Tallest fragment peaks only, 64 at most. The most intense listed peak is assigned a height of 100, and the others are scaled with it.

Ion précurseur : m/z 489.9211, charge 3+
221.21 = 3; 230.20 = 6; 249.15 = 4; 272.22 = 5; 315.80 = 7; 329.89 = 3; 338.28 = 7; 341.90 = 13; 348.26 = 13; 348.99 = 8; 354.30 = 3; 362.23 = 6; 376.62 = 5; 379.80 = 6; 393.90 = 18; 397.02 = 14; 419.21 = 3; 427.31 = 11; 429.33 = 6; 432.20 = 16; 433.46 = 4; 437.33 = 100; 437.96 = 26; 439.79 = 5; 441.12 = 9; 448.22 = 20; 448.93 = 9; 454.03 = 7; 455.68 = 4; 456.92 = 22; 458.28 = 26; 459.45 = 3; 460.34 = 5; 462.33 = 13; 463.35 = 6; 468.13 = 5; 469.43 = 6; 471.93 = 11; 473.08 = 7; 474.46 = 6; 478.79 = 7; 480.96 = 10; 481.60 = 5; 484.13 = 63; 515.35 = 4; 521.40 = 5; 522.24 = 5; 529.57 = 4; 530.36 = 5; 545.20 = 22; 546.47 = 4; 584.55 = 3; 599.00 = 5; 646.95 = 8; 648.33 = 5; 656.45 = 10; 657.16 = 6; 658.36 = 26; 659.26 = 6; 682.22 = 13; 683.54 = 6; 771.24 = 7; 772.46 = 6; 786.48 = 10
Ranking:
* [TMT6plex]-QYHQHLC[Carbamidomethyl]PR (0.99)
Mods: a TMT 6/10/11-plex tag on the N-terminus and carbamidomethylation on C7 | Calculated mass: 1466.7404 Da | Precursor error: +0.7 ppm | Share of listed intensity explained: 30% | Backbone bonds with an ion: 6 of 8 | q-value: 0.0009
Fragment annotation: 272.22 (y2); 432.20 (y3); 545.20 (y4); 682.22 (y5); 341.90 (y5^2); 521.40 (b2); 658.36 (b3); 786.48 (b4); 393.90 (b4^2); 462.33 (b5^2); 484.13 (p-H2O^3); 659.26 (b3 isotope)

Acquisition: The sample was prepared from Paratrimastix pyriformis. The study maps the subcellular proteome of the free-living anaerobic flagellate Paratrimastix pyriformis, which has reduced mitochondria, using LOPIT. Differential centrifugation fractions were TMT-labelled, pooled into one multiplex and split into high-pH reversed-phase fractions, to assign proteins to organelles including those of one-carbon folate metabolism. Proteins were cut into peptides with trypsin. The mass spectrometer used was Orbitrap Fusion, with CID as the fragmentation method. The fragment scans are low resolution (about ±0.5 m/z).